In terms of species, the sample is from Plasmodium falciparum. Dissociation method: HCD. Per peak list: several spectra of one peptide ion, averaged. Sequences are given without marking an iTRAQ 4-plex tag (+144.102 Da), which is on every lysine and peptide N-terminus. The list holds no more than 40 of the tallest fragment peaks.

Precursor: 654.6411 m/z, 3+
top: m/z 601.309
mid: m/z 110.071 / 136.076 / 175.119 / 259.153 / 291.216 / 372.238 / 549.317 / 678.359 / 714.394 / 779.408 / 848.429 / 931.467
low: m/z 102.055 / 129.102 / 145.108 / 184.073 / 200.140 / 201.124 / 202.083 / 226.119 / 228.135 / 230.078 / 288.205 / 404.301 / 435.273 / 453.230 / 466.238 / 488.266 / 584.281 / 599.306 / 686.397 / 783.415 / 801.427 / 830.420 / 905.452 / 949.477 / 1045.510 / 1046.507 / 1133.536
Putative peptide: NLDNISNTS(+79.97)TENFLR
Est. probability: 0.80
Not ruled out: NLDNISNT(+79.97)STENFLR, 0.10; NLDNISNTST(+79.97)ENFLR, 0.05
Peak assignments (best match):
b4	601.309
y1	175.119
y4	549.317
b5	714.394
y5	678.359
b1	259.153
y7-H3PO4	848.429
b2	372.238
y6	779.408
y3	435.273
b6-H2O	783.415
y2	288.205
whole tag	145.108
internal-IS	201.124
internal-SN	202.083
Imm-E	102.055
internal-NI	228.135
internal-DN	230.078
y8-H3PO4	949.477
a5	686.397
internal-NI-CO	200.140
b6	801.427
b4-NH3	584.281
internal-SN-H2O	184.073